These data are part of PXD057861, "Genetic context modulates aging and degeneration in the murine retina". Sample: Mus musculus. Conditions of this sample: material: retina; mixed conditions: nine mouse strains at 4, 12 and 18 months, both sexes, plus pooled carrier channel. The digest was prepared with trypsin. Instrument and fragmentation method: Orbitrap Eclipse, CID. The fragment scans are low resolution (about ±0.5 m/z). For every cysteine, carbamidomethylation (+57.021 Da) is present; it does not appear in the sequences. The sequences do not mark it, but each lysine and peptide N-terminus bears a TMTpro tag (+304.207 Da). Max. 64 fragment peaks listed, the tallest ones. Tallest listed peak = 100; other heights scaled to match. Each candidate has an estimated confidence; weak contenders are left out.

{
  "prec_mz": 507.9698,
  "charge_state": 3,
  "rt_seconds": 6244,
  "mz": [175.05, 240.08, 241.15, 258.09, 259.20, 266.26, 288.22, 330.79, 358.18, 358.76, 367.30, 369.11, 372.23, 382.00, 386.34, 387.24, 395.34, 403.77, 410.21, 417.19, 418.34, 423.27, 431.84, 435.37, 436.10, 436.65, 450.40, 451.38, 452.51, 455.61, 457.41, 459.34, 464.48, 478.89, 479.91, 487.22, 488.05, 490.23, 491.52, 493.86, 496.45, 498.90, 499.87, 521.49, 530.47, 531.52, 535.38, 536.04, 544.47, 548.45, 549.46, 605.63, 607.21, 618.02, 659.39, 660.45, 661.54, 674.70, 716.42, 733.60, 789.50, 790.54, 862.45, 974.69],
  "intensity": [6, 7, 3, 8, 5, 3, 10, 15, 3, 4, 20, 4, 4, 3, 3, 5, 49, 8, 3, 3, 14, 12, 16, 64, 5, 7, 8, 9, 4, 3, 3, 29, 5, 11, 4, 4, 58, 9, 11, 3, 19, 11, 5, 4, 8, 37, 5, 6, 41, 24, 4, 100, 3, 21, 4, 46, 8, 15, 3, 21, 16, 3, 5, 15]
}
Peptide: LLEEQGIFLR
P(correct): 99%
Next best: none close
Modified residues: only the fixed ones; Intensity explained: 77%; Cleavages seen: 9 of 9; Organism: Mus musculus; Observed mass: 1520.888 Da
Peaks accounted for:
y2 +LR: 288.22
y3 +F: 435.37
y4 +I: 548.45
y5 +G: 605.63
y6 +Q: 733.60
y6^2: 367.30
y7 +E: 862.45
y7^2: 431.84
y8^2 +E: 496.45
b1 +L: 418.34
b2 +L: 531.52
b3 +E: 660.45
b3^2: 330.79
b4 +E: 789.50
b4^2: 395.34
b5^2 +Q: 459.34
b6 +G: 974.69
b6^2: 488.05
b7^2 +I: 544.47
b8^2 +F: 618.02
b9^2 +L: 674.70
y4-H2O: 530.47
b6-H2O^2: 478.89
y4 M+1: 549.46
b3 M+1: 661.54
b4 M+1: 790.54